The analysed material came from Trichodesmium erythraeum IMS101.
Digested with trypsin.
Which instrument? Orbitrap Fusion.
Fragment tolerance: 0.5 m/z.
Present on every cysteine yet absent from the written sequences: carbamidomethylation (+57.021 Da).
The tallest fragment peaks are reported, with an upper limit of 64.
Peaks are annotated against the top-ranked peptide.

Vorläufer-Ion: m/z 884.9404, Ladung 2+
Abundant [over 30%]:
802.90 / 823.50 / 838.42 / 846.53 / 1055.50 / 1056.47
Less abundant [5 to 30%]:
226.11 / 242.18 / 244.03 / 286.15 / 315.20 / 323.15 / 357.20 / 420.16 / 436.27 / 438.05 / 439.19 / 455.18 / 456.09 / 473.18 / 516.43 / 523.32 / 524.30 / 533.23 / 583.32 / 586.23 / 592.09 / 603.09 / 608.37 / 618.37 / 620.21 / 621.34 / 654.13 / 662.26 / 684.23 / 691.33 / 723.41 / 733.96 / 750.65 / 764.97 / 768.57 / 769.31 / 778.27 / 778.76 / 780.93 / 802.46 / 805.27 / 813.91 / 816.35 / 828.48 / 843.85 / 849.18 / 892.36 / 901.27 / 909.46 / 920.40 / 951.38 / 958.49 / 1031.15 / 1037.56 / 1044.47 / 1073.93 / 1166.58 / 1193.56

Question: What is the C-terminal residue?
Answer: Lysine, i.e. K.

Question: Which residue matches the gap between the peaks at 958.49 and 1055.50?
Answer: The gap comes to 97.01. The residue that fits is proline (P), residue mass 97.05.

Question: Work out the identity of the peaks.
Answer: y4 at 420.16, y5 +I at 533.23, y6 +S at 620.21, y9 +PQI at 958.49, y10 +P at 1055.50, y15(2+) at 828.48, b2 +IQ at 242.18, b3 +D at 357.20, b5 +ND at 586.23, y10-H2O at 1037.56, y11-NH3 at 1166.58, y6 M+1 at 621.34, y10 M+1 at 1056.47

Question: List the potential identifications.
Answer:
1. IQDNDQPPQISISDAK, probability 0.99

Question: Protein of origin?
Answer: Na-Ca exchanger/integrin-beta4 (Tery_1772, Q114P2), residues 990 to 1005.